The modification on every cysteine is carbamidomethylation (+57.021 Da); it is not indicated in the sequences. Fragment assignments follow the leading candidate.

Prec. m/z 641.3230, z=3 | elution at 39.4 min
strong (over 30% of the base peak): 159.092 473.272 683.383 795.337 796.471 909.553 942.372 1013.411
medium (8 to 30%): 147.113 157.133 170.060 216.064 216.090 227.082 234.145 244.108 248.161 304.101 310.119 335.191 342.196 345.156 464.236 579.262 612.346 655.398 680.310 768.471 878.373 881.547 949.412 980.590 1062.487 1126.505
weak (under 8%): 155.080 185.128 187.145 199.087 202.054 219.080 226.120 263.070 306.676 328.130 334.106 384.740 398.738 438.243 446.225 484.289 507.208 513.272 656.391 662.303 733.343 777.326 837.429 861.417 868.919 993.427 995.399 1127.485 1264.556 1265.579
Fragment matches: 147.113 [y1+]; 234.145 [y2+]; 335.191 [y3+]; 464.236 [y4+]; 579.262 [y5+]; 680.310 [y6+]; 795.337 [y7+]; 942.372 [y8+]; 1013.411 [y9+]; 507.208 [y9++]; 484.289 [b4+]; 612.346 [b5+]; 306.676 [b5++]; 683.383 [b6+]; 342.196 [b6++]; 796.471 [b7+]; 398.738 [b7++]; 909.553 [b8+]; 980.590 [b9+]; 446.225 [y4-H2O+]; 662.303 [y6-H2O+]; 777.326 [y7-H2O+]; 878.373 [y8-CH4SO+]; 949.412 [y9-CH4SO+]; 995.399 [y9-H2O+]; 768.471 [a7+]; 157.133 [internal AL-CO]; 185.128 [internal AL]; 219.080 [internal AM[+15.9949]]; 263.070 [internal M[+15.9949]D]; 334.106 [internal AM[+15.9949]D]
What it could be: {"VREVQALLAM[+15.9949]DTDETSK": 0.99}
Modified residues: oxidation on M10; Chemical formula: C79H136N22O31S; Precursor error: +0.5 ppm; Bonds covered: 13 of 16; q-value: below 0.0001; From protein: Laminin subunit alpha-5 (LAMA5, A0A3Q1MA79); Location: 2602-2618; Organism: Bos taurus; Observed mass: 1920.947 Da; Order not fixed by the main ion series: V1-V4

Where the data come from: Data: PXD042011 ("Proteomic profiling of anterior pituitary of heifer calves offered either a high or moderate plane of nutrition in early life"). The sample originates from Bos taurus. Sample details: material: anterior pituitary; time: 21 weeks of age. Proteins were cut into peptides with trypsin. The mass spectrometer used was Q Exactive HF, with HCD as the fragmentation method.